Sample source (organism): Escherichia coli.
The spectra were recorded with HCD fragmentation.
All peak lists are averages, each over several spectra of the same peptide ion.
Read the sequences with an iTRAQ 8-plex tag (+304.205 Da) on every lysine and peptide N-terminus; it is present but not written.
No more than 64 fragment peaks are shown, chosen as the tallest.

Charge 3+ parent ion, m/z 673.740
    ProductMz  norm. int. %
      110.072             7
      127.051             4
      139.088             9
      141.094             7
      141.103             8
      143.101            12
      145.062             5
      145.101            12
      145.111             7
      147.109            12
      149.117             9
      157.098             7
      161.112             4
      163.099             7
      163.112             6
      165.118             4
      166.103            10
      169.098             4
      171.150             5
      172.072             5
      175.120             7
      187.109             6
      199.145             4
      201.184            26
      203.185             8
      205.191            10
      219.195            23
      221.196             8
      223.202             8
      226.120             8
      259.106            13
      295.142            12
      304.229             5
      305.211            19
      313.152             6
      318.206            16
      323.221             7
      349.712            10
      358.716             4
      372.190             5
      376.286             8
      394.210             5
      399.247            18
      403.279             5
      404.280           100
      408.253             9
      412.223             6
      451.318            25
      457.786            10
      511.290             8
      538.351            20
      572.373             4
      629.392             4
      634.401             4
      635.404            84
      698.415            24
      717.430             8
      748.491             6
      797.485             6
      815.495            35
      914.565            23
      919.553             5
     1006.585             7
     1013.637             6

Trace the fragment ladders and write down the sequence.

The precursor m/z of 673.740 at charge 3+ translates to a neutral mass of 2018.198 Da.

y series (read from the C-terminus; start 19.018, water plus a proton):
y1 451.318: +432.300 = K(+304.21)
y2 538.351: +87.033 = S
y3 635.404: +97.053 = P
y4 748.491: +113.087 = L/I
y6 919.553: +171.062 = a gap that could be G + N
y7 1006.585: +87.032 = S
MH+ exceeds the last y ion by 1012.62, corresponding to an unassigned stretch

The b ions, taken from the N-terminus, build up from a proton (1.007):
b1 404.280: +403.273 = V with the terminal +304.21
b3 572.373: +168.093 = a gap that could be A + P
b4 629.392: +57.019 = G
b6 815.495: +186.103 = a gap that could be S + V
b7 914.565: +99.070 = V
b8 1013.637: +99.072 = V

Partial sequence: V[168.093]G[186.103]VVS[171.062]LPSK. L = Leu or Ile.

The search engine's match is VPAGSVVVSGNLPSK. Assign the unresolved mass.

Gap 168.093 -> PA (168.090)
Gap 186.103 -> SV (186.100)
Gap 171.062 -> GN (171.064)
Total: 2018.199 Da calculated, 2018.198 Da from the precursor.

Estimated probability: 0.99
Peak identities:
- internal GS-18, 127.05
- internal PA-28, 141.10
- internal GS, 145.06
- internal PA, 169.10
- internal VV-28, 171.15
- internal GN, 172.07
- internal SV, 187.11
- internal VV, 199.15
- internal PAG, 226.12
- internal SGN, 259.11
- intact tag, 305.21
- internal PAGS, 313.15
- y(3)^2+, 318.21
- internal SGNL, 372.19
- a(1), 376.29
- b(1), 404.28
- internal NLPS, 412.22
- y(1), 451.32
- internal PAGSVV, 511.29
- y(2), 538.35
- b(3), 572.37
- b(4), 629.39
- y(3), 635.40
- b(5)-18, 698.42
- y(4), 748.49
- b(6)-18, 797.49
- b(6), 815.50
- b(7), 914.57
- y(6), 919.55
- y(7), 1006.59
- b(8), 1013.64